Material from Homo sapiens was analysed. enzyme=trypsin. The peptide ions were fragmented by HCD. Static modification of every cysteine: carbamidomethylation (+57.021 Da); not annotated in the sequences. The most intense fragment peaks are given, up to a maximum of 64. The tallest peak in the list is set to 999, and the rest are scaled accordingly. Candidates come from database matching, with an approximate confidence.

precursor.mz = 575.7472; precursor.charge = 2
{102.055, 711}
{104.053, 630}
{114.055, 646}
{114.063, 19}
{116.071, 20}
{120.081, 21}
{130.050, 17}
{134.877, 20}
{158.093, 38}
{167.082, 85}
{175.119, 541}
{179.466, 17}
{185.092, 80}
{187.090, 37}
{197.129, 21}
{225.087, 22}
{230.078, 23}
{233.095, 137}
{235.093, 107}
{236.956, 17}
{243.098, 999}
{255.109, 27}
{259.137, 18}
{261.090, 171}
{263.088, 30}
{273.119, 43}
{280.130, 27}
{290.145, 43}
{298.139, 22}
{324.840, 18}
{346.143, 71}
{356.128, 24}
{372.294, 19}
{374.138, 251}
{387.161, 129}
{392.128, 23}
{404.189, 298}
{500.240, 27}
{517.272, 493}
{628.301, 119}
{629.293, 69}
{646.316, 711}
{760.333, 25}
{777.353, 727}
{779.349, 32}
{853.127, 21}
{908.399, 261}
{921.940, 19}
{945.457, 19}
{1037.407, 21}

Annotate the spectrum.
{"imm(E)": 102.06, "imm(M)": 104.05, "b1+": 114.06, "y1-NH3+": 158.09, "y1+": 175.12, "b2-H2O+": 225.09, "int. ND": 230.08, "int. EM-CO": 233.10, "int. MM-CO": 235.09, "b2+": 243.10, "y4++": 259.14, "int. EM": 261.09, "int. MM": 263.09, "y2-NH3+": 273.12, "y2+": 290.15, "a3+": 346.14, "b3-H2O+": 356.13, "b3+": 374.14, "y3-NH3+": 387.16, "int. EMM": 392.13, "y3+": 404.19, "y4+": 517.27, "y5-H2O+": 628.30, "y5-NH3+": 629.29, "y5+": 646.32, "y6-NH3+": 760.33, "y6+": 777.35, "y7+": 908.40}

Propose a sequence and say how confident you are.
(+42.01)-AEMMELNDR
Certainty: 0.99

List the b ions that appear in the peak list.
b1, b2 and b3.

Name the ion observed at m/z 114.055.
The annotation at m/z 114.055 is b1+, which stands for the first residue (A), charge 1+.

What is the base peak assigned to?
The m/z 243.098 peak is b2+, meaning the first 2 residues (AE), charge 1+.